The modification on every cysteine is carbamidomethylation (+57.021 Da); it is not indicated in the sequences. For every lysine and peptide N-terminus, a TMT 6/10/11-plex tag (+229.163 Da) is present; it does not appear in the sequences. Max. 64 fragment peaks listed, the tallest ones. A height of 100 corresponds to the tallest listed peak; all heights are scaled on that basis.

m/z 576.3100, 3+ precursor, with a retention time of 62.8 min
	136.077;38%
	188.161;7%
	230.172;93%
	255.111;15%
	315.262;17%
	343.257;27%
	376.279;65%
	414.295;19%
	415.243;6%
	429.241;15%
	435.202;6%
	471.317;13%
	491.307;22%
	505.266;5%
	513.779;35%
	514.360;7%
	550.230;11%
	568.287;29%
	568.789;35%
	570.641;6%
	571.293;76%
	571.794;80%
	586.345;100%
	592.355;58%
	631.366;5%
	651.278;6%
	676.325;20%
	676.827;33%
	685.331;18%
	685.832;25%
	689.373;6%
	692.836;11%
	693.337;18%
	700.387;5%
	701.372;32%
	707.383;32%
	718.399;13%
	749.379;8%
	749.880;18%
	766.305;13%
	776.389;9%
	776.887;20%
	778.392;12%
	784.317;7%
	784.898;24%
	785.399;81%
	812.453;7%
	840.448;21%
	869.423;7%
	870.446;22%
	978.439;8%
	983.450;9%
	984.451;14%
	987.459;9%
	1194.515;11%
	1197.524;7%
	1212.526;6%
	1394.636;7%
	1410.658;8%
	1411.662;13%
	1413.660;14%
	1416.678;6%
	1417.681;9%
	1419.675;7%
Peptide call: LAGDDRYDTN(deam)K
Reliability: 99%
Elemental formula: C68[13C]8H121N17[15N]2O26
Theoretical neutral mass: 1725.8939 Da
Precursor mass error: +8.2 ppm
Intensity explained: 68%
From protein: Putative cell wall binding repeat 2-containing protein (Dhaf_4483, B8FWI6)
Location: 214-224
Species: Desulfitobacterium hafniense
Measured neutral mass: 1725.908 Da
Order taken from the database: none
Identified fragments: 376.279 (y1); 491.307 (y2); 592.355 (y3); 707.383 (y4); 870.446 (y5); 513.779 (y6^2+); 571.293 (y7^2+); 692.836 (y10^2+); 343.257 (b1); 414.295 (b2); 471.317 (b3); 586.345 (b4); 701.372 (b5); 429.241 (b6^2+); 568.287 (b8^2+); 676.325 (b10^2+); 689.373 (y4-18); 505.266 (y6-17^2+); 840.448 (b6-17); 315.262 (a1); 435.202 (DRY internal); 550.230 (DDRY internal); 136.077 (imm. Y); 230.172 (intact tag); 568.789 (b8^2+ iso1); 571.794 (y7^2+ iso1); 676.827 (b10^2+ iso1); 693.337 (y10^2+ iso1)

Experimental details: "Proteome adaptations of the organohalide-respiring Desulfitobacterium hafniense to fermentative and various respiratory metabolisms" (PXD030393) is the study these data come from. organism=Desulfitobacterium hafniense DCB-2. Sample conditions: strain: DCB-2; material: cells; extract: OFF-Gel peptide fraction; fraction: 01. Digestion of the proteins employed trypsin. The peptide ions were fragmented by HCD; the mass spectrometer was Orbitrap Fusion Lumos.